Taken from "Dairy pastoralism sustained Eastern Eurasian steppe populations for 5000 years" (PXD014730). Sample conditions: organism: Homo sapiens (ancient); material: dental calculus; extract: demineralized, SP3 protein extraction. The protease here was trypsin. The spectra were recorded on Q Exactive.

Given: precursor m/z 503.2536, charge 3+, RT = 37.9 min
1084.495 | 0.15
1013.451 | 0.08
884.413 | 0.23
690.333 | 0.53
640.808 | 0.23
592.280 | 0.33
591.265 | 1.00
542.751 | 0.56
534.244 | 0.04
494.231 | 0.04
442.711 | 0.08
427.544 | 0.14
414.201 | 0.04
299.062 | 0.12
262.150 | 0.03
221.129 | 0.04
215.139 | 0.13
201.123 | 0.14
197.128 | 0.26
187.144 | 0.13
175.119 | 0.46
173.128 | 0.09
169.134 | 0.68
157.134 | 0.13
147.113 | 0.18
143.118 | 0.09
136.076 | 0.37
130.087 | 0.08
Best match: GGLPVAEGHVGAC[+57.0215]QR
Chance of being right: 0.99
PTMs: carbamidomethylation on C13
Precursor mass error: +1.9 ppm
Backbone bonds with an ion: 10 of 14
Observed mass: 1506.739 Da
Assignments:
591.265: y5
169.134: int. PV-CO
542.751: y10 2+
690.333: y6
175.119: y1
592.280: y11 2+
197.128: int. PV
884.413: y8
640.808: y12 2+
1084.495: y10
427.544: y12 3+
442.711: y8 2+
1013.451: y9
534.244: y4
414.201: y7 2+